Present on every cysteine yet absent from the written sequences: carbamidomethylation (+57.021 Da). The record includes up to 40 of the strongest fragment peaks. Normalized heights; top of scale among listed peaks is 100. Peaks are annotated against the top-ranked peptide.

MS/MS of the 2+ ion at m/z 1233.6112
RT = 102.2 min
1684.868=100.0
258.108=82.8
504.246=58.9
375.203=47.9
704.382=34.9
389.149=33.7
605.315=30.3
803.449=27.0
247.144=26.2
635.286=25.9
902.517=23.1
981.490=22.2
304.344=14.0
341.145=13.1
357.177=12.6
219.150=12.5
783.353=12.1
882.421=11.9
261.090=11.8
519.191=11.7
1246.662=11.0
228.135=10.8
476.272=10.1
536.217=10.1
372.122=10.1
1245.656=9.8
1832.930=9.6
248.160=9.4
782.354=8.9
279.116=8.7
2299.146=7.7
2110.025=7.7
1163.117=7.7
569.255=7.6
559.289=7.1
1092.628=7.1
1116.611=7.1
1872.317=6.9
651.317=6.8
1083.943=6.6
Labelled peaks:
- 248.160: y2 +TK
- 476.272: y4 +DL
- 605.315: y5 +E
- 704.382: y6 +V
- 803.449: y7 +V
- 902.517: y8 +V
- 1116.611: y10 +DV
- 1245.656: y11 +E
- 1684.868: y15
- 247.144: b2 +FV
- 375.203: b3 +Q
- 504.246: b4 +E
- 635.286: b5 +M
- 782.354: b6 +F
- 219.150: a2
- 228.135: int. VQ
- 258.108: int. QE
- 261.090: int. EM
- 279.116: int. MF
- 341.145: int. PDQ
- 357.177: int. VQE
- 389.149: int. QEM
- 536.217: int. QEMF
- 569.255: int. PDQVE
- 1246.662: y11 13C
Proposed peptide: FVQEMFPDQVEDVVVVEDLTK
Confidence in the match: confident, 99%
Molecular formula: C111H172N24O37S | Monoisotopic mass: 2465.2036 Da | Intensity explained: 81% | Bonds covered: 13 of 20 | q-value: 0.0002 | Residues whose order the peaks leave open: F1-V2, P7-V10, D12-V13, D18-L19, T20-K21

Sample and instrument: Protease for the digest: trypsin. The data come from Q Exactive.